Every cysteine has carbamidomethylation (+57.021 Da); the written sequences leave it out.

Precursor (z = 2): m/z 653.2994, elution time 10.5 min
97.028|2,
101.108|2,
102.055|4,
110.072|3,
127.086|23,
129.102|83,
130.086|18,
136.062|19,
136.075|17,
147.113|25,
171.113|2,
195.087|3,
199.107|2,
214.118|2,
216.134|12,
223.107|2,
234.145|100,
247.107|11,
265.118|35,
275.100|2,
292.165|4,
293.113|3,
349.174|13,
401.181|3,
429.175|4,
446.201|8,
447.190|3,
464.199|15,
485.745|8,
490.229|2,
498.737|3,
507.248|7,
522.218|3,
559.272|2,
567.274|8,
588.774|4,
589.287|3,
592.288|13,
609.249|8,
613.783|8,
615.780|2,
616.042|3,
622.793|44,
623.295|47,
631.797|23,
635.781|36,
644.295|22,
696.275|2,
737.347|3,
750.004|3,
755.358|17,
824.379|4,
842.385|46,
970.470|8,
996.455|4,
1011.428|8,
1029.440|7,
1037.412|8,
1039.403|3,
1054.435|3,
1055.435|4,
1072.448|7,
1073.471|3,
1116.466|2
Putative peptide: (+43.01)-EYKSYKDDSK [0.98]
PTMs: carbamylation on the N-terminus
Formula: C56H84N14O22
Theoretical neutral mass: 1304.5885 Da
Mass error: -3.2 ppm
Protein's organism: Homo sapiens
Order not shown by the fragments: none
Identified fragments: 234.145 [y2], 129.102 [y1-H2O], 842.385 [y7], 147.113 [y1], 644.295 [precursor-H2O++], 130.086 [y1-NH3], 755.358 [y6], 136.075 [Y immonium], 464.199 [y4], 592.288 [y5], 349.174 [y3], 216.134 [y2-H2O], 446.201 [b3-H2O], 485.745 [y8++], 970.470 [y8], 567.274 [y9++], 1072.448 [b8], 292.165 [int. YK], 824.379 [b6-H2O], 1055.435 [b8-NH3], 102.055 [E immonium], 737.347 [y6-H2O], 522.218 [int. YKDD], 447.190 [b3-NH3], 1054.435 [b8-H2O], 101.108 [K immonium]

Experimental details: The biological source of the sample is Homo sapiens. The sample: strain: LoVo. Enzyme used for proteolysis: trypsin. Which fragmentation method? HCD.